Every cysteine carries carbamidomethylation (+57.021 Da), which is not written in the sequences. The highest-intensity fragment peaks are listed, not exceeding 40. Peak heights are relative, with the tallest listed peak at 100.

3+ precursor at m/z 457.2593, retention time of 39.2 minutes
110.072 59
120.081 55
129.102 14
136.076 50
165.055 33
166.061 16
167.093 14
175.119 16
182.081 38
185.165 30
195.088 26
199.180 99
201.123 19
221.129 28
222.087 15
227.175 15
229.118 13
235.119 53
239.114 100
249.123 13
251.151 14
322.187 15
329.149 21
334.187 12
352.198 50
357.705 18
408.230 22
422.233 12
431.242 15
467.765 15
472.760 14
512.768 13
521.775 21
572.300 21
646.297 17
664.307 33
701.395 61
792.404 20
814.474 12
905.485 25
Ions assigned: 239.11: int. TH | 199.18: a2 | 110.07: Imm-H | 120.08: Imm-F | 235.12: int. PH | 136.08: Imm-Y | 352.20: int. ITH | 182.08: y1 | 664.31: y5 | 221.13: int. TF-CO | 905.49: y7 | 521.78: y8 2+ | 572.30: y9 2+ | 329.15: y2 | 792.40: y6 | 646.30: y5-H2O | 227.18: b2 | 251.15: int. HL | 249.12: int. TF | 512.77: y8-H2O 2+ | 334.19: int. ITH-H2O
Peptide call: LITHLKPHTFY
Estimated probability: 99%
PTMs: none | Chemical formula: C67H100N16O15 | Theoretical neutral mass: 1368.7554 Da | Precursor mass error: +0.5 ppm | Matched intensity: 67% | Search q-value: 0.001 | Order not fixed by the main ion series: P7-T9

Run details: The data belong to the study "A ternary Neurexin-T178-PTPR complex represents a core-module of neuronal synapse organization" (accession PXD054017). Species listed for the study: Mus musculus and Rattus norvegicus. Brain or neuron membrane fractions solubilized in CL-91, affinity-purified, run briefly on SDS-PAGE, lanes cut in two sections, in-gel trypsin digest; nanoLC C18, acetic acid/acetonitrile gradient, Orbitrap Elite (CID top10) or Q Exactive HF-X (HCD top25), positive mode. Cleaved with trypsin.